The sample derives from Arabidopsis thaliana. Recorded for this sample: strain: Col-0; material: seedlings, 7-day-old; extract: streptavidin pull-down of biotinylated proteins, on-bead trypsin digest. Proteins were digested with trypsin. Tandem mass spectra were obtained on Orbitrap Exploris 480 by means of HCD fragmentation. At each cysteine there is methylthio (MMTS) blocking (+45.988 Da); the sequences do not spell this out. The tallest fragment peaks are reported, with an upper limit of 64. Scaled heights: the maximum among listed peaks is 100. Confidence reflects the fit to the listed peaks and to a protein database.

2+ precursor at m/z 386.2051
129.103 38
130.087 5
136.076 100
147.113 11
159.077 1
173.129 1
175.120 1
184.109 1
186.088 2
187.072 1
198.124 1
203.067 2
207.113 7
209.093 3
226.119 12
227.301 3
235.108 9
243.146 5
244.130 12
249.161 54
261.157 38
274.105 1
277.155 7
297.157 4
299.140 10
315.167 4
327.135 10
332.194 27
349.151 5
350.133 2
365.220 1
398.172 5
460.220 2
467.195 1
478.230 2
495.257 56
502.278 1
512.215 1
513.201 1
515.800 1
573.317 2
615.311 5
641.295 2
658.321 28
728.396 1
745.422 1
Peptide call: IYYGAGK
Confidence: 0.75
Alternatives: IYYAGGK, 0.20
Two adjacent residues could be the other way round.
Peak labels under the best match:
129.103 → y1-H2O
130.087 → y1-NH3
136.076 → imm(Y)
147.113 → y1
186.088 → int. GAG
249.161 → a2
277.155 → b2
299.140 → int. YY-CO
315.167 → y4-NH3
327.135 → int. YY
332.194 → y4
349.151 → int. YGAG
478.230 → y5-NH3
495.257 → y5
641.295 → y6-NH3
658.321 → y6